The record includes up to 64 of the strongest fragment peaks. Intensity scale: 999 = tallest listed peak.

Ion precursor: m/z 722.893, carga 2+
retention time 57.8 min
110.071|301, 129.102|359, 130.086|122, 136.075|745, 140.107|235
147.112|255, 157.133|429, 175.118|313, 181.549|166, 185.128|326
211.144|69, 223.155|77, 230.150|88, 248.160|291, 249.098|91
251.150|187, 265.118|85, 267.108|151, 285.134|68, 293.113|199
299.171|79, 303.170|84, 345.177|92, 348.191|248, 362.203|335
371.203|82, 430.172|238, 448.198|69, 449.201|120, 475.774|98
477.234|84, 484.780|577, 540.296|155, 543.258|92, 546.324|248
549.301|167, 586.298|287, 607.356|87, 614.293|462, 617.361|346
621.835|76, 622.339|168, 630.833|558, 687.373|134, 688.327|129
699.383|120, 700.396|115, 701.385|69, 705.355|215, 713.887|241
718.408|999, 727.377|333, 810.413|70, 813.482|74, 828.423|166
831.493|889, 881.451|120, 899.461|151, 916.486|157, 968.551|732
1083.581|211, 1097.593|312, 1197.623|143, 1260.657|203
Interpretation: ALYEHLTAK(prop)NTK, very likely, 90%
Modified residues: propionylation on K9
Theoretical neutral mass: 1443.7722 Da
Matched intensity: 86%
Backbone bonds with an ion: 11 of 11
Ions assigned:
y1+: 147.11
y2+: 248.16
y3+: 362.20
y4+: 546.32
y5+: 617.36
y6+: 718.41
y7+: 831.49
y8+: 968.55
y8++: 484.78
y9+: 1097.59
y9++: 549.30
y10+: 1260.66
y10++: 630.83
y11++: 687.37
b2+: 185.13
b3+: 348.19
b4+: 477.23
b5+: 614.29
b6+: 727.38
b7+: 828.42
b8+: 899.46
b9+: 1083.58
b10+: 1197.62
y1-H2O+: 129.10
y1-NH3+: 130.09
y2-H2O+: 230.15
y3-NH3+: 345.18
y6-H2O+: 700.40
y6-NH3+: 701.39
y7-H2O+: 813.48
y8-H2O++: 475.77
y9-H2O++: 540.30
b7-H2O+: 810.41
b8-H2O+: 881.45
a2+: 157.13
a5+: 586.30
a6+: 699.38
prec-H2O++: 713.89
internal HL-CO: 223.16
internal EH-H2O: 249.10
internal HL: 251.15
internal YE-CO: 265.12
internal EH: 267.11
internal YE: 293.11
internal K(prop)N: 299.17
internal YEH: 430.17
internal LYEH: 543.26
immonium H: 110.07
immonium Y: 136.08

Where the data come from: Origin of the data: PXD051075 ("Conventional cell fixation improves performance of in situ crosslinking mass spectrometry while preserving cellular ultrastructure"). Organisms in this study: Escherichia coli and Homo sapiens. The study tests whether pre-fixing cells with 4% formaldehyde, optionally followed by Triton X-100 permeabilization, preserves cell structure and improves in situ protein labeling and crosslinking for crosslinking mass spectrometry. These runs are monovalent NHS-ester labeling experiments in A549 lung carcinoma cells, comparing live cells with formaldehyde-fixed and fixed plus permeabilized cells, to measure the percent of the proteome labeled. The sample: strain: A549; material: cells; treatment: no fixation; dose: 1 mM labeling reagent; time: 30 min labeling; medium: Ham's F-12K with 10% FBS. For digestion, trypsin was used. Mass spectrometer: Orbitrap Eclipse. Fragmentation method: HCD.